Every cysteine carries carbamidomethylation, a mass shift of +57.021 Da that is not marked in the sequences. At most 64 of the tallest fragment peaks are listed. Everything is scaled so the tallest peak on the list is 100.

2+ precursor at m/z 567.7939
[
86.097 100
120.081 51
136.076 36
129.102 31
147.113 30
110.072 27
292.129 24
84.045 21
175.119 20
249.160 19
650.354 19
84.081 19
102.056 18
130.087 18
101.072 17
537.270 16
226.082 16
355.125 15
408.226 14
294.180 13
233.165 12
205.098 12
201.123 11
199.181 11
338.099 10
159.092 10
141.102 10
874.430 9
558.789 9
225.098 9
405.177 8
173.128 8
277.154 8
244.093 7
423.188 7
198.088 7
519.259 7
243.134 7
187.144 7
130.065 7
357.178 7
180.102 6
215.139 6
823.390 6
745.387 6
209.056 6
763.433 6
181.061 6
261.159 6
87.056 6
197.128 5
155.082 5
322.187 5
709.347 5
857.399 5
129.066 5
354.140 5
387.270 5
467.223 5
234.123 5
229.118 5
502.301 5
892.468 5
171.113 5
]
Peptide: QNELLENFK, secure, 99%
Modifications: none | Chemical formula: C50H79N13O17 | Theoretical neutral mass: 1133.5717 Da | Precursor mass error: +1.4 ppm | Backbone bonds with an ion: 7 of 8 | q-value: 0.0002
Peaks accounted for:
ion	m/z
y1	147.113
y2	294.180
y3	408.226
y4	537.270
y5	650.354
y6	763.433
y7	892.468
y1-H2O	129.102
y1-NH3	130.087
y2-NH3	277.154
y4-H2O	519.259
b2-H2O	225.098
b2-NH3	226.082
b3-H2O	354.140
b3-NH3	355.125
b4-H2O	467.223
b6-H2O	709.347
b7-H2O	823.390
a1	101.072
precursor-H2O++	558.789
internal EL-CO	215.139
internal EL	243.134
internal NE	244.093
internal NEL	357.178
E-H2O immonium	84.045
K-NH3 immonium	84.081
L/I immonium	86.097
N immonium	87.056
E immonium	102.056
F immonium	120.081

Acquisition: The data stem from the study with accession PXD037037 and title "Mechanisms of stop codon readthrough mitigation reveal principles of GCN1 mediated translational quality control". Species listed for the study: Caenorhabditis elegans and Homo sapiens. Cleavage enzyme: trypsin. The instrument was Q Exactive HF, and the fragmentation method was HCD.